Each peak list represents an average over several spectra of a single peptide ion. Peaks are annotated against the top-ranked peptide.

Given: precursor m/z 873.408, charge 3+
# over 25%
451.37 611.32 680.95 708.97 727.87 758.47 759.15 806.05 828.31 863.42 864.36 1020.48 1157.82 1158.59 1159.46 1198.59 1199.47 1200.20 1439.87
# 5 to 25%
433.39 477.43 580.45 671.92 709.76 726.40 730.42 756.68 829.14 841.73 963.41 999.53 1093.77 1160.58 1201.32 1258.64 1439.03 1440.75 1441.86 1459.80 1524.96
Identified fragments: b1 (433.39) | y1 (451.37) | y6²⁺ (580.45) | y2 (611.32) | b10-H2O²⁺ (671.92) | b10²⁺ (680.95) | y3 (726.40) | b11²⁺ (730.42) | y11²⁺ (828.31) | b6 (963.41) | y5 (999.53) | b7 (1020.48) | y16²⁺ (1093.77) | y6 (1159.46) | y6 isotope (1160.58) | y7 (1258.64) | b11 (1459.80)
Proposed sequence: (+304.21)-QC(+57.02)PSGEGPGWVC(+57.02)C(+57.02)LDC(+57.02)K(+304.21)
Conf.: near certain, 99%
Molecular formula: C95[13C]14H172N30[15N]2O34S4 | Cleavages seen: 9 of 16 | Organism: Arabidopsis thaliana | Stretches of unproven order: C2-E6, P8-W10, C13-L14

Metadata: The sample under study is from Arabidopsis thaliana. The data were collected using CID fragmentation. Fragments were measured at unit resolution, so match them within 0.5 m/z.